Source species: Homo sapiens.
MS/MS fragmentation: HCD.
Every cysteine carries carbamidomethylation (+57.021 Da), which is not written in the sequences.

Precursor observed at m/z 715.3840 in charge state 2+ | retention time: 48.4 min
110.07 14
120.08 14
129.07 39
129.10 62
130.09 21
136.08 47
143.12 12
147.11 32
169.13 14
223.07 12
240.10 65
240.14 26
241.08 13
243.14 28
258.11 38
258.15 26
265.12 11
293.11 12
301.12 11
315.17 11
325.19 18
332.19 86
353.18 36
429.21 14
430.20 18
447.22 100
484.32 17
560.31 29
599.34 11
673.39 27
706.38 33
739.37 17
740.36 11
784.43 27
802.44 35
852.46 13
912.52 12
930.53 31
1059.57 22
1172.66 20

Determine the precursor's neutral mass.
It comes to 1428.753 Da, via (m/z − 1.00728) × 2.

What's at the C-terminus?
Residue: lysine (K).

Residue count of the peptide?
It contains 12 residues.

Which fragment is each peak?
147.11 is y1 +K, 332.19 is y3 +GQ, 447.22 is y4 +N[Deamidated], 560.31 is y5 +L, 673.39 is y6 +L, 802.44 is y7 +E, 930.53 is y8 +K, 1059.57 is y9 +E, 1172.66 is y10 +L, 258.11 is b2 +EQ, 129.10 is y1-H2O, 130.09 is y1-NH3, 258.15 is y2-NH3, 315.17 is y3-NH3, 429.21 is y4-H2O, 430.20 is y4-NH3, 784.43 is y7-H2O, 912.52 is y8-H2O, 240.10 is b2-H2O, 241.08 is b2-NH3, 353.18 is b3-H2O, 739.37 is b6-H2O, 852.46 is b7-H2O, 706.38 is precursor-H2O++, 243.14 is int LE, 301.12 is int N[Deamidated]GQ, 484.32 is int KELL

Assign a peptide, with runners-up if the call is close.
- EQLEKELLN[Deamidated]GQK [99%]

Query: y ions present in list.
y1, y3, y4, y5, y6, y7, y8, y9 and y10.

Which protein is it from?
Glycerol-3-phosphate dehydrogenase [NAD(+)], cytoplasmic (GPD1, P21695), residues 285 to 296.

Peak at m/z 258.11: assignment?
It is b2 at m/z 258.11: the first 2 residues (EQ), charge 1+.

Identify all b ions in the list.
b2.